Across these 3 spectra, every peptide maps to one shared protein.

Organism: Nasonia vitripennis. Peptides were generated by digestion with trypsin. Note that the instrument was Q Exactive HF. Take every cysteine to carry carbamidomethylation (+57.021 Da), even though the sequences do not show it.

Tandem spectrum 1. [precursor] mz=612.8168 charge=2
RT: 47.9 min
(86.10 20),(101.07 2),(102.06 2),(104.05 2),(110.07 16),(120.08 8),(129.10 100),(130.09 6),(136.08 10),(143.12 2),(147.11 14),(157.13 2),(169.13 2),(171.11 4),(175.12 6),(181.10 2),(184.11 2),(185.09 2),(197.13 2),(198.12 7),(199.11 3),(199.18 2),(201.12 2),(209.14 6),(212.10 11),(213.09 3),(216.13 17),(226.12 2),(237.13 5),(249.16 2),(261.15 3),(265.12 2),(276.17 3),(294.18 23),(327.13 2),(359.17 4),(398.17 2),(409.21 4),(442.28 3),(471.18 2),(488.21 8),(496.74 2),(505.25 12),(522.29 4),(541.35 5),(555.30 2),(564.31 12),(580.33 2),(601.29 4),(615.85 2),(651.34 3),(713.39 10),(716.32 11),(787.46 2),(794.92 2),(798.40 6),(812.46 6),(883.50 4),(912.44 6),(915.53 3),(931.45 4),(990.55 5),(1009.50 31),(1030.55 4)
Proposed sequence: SKPNFEIDFK
Estimated confidence: very high, 99%
Assignments:
ion	m/z
y1	147.11
y2	294.18
y3	409.21
y4	522.29
y5	651.34
y6	798.40
y7	912.44
y8	1009.50
y8++	505.25
b2	216.13
b8	931.45
y1-H2O	129.10
y1-NH3	130.09
y2-H2O	276.17
y8-NH3++	496.74
b2-H2O	198.12
b2-NH3	199.11
internal PNF	359.17
internal PNFE	488.21
internal PNFEI	601.29
internal PNFEID	716.32
immonium L/I	86.10
immonium E	102.06
immonium F	120.08

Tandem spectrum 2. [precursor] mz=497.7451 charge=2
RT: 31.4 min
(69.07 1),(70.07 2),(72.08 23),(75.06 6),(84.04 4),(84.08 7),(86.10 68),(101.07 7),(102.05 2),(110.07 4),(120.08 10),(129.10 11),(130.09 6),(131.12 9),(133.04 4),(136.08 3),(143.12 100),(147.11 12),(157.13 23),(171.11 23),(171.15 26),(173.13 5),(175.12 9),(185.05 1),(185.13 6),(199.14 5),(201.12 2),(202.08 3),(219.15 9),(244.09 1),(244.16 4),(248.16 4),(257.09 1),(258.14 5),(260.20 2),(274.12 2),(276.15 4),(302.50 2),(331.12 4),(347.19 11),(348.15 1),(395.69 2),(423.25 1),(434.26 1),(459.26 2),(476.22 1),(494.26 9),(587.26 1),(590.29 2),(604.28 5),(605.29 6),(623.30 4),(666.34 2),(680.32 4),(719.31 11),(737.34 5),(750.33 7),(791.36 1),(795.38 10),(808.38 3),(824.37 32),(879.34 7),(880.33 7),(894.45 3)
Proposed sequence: GISNEFAEK
Estimated confidence: very high, 99%
Assignments:
ion	m/z
y1	147.11
y2	276.15
y3	347.19
y4	494.26
y5	623.30
y6	737.34
y7	824.37
b2	171.11
b3	258.14
y1-H2O	129.10
y1-NH3	130.09
y5-H2O	605.29
a2	143.12
internal IS-CO	173.13
internal IS	201.12
internal SN	202.08
internal NE	244.09
internal SNE	331.12
immonium E-H2O	84.04
immonium K-NH3	84.08
immonium L/I	86.10
immonium E	102.05
immonium F	120.08

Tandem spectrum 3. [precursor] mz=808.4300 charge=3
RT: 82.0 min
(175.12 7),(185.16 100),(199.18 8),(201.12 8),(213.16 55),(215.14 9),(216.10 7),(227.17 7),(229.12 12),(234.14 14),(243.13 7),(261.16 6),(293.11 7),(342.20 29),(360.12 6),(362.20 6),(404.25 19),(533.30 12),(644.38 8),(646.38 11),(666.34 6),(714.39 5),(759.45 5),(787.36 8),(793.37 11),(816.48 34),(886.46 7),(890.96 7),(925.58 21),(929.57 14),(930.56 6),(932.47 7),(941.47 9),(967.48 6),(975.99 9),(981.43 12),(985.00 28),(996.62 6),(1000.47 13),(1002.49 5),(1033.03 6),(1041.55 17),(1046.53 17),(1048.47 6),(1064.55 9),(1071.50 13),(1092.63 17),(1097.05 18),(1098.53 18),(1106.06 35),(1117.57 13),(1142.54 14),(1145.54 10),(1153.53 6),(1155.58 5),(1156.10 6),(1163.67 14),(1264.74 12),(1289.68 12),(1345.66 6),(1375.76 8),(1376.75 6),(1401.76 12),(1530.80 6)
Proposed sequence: LVELSTSYEHTAYIGLLEGLSK
Estimated confidence: very high, 99%
Assignments:
ion	m/z
y2	234.14
y4	404.25
y5	533.30
y6	646.38
y7	759.45
y8	816.48
y9	929.57
y10	1092.63
y11	1163.67
y12	1264.74
y13	1401.76
y14	1530.80
y16++	890.96
y17++	941.47
y18++	985.00
y19++	1041.55
y20++	1106.06
y21++	1155.58
b2	213.16
b3	342.20
b12++	666.34
y17-H2O++	932.47
y18-H2O++	975.99
y19-NH3++	1033.03
y20-H2O++	1097.05
a2	185.16
internal LL-CO	199.18
internal LS	201.12
internal EL-CO	215.14
internal LL	227.17
internal VE	229.12
internal EL	243.13
internal YE	293.11

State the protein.
Complement component 1 Q subcomponent-binding protein, mitochondrial (100117685, A0A7M7LUB5).

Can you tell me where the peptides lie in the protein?
SKPNFEIDFK (155-164), GISNEFAEK (233-241), LVELSTSYEHTAYIGLLEGLSK (242-263).

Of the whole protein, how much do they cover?
41 of 267 amino acid residues (15%).